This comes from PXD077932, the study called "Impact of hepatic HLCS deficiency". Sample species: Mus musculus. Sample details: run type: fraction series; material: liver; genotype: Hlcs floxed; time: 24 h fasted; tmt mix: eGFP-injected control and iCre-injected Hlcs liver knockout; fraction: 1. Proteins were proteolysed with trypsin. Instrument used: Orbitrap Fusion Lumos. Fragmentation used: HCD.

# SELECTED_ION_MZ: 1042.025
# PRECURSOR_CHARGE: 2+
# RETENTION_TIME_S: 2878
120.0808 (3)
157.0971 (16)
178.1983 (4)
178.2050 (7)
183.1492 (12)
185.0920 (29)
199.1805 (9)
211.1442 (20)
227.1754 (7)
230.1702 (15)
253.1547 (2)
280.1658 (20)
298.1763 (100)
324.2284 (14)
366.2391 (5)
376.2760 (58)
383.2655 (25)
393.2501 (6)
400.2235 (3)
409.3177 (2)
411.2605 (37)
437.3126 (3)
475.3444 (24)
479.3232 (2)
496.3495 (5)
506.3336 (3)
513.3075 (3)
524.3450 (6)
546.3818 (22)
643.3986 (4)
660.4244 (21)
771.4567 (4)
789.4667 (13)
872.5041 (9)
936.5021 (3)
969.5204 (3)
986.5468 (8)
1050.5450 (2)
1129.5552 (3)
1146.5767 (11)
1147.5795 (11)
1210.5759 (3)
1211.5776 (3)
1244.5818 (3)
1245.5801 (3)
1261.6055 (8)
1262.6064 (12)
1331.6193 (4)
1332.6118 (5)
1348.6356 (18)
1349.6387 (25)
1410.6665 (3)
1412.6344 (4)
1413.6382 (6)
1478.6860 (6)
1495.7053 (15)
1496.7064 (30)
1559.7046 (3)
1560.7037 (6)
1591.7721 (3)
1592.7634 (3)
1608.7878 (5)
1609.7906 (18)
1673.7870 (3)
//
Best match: SPLIIFSDC[Carbamidomethyl]NM[Oxidation]ENAVK[TMT6plex]
Chance of being right: 99%
Next best: none found
Modifications: carbamidomethylation on C9, oxidation on M11 and a TMT 6/10/11-plex tag on K16
Chemical formula: C87[13C]4H148N21[15N]O29S2
Calculated monoisotopic mass: 2082.0329 Da
Explained intensity: 84%
Bond coverage: 13 of 15
Source protein: 4-trimethylaminobutyraldehyde dehydrogenase (Aldh9a1, Q9JLJ2)
Species: Mus musculus
Order taken from the database: S1-P2, S7-D8
Matched peaks: y1+ at 376.2760 | y2+ at 475.3444 | y3+ at 546.3818 | y4+ at 660.4244 | y5+ at 789.4667 | y6+ at 936.5021 | y7+ at 1050.5450 | y8+ at 1210.5759 | y10+ at 1412.6344 | y11+ at 1559.7046 | b2+ at 185.0920 | b3+ at 298.1763 | b4+ at 411.2605 | b5+ at 524.3450 | y4-NH3+ at 643.3986 | y5-H2O+ at 771.4567 | y6-CH4SO+ at 872.5041 | y7-CH4SO+ at 986.5468 | y8-CH4SO+ at 1146.5767 | y9-CH4SO+ at 1261.6055 | y10-CH4SO+ at 1348.6356 | y11-CH4SO+ at 1495.7053 | y12-CH4SO+ at 1608.7878 | b3-H2O+ at 280.1658 | b4-H2O+ at 393.2501 | b5-H2O+ at 506.3336 | a2+ at 157.0971 | a4+ at 383.2655 | a5+ at 496.3495 | internal PL-CO at 183.1492 | internal LI-CO at 199.1805 | internal PL at 211.1442 | internal LI at 227.1754 | internal PLI at 324.2284 | internal PLII at 437.3126 | immonium F at 120.0808 | tag ion at 230.1702 | y8-CH4SO+ 13C at 1147.5795 | y8+ 13C at 1211.5776 | y9-CH4SO+ 13C at 1262.6064 | y10-CH4SO+ 13C at 1349.6387 | y10+ 13C at 1413.6382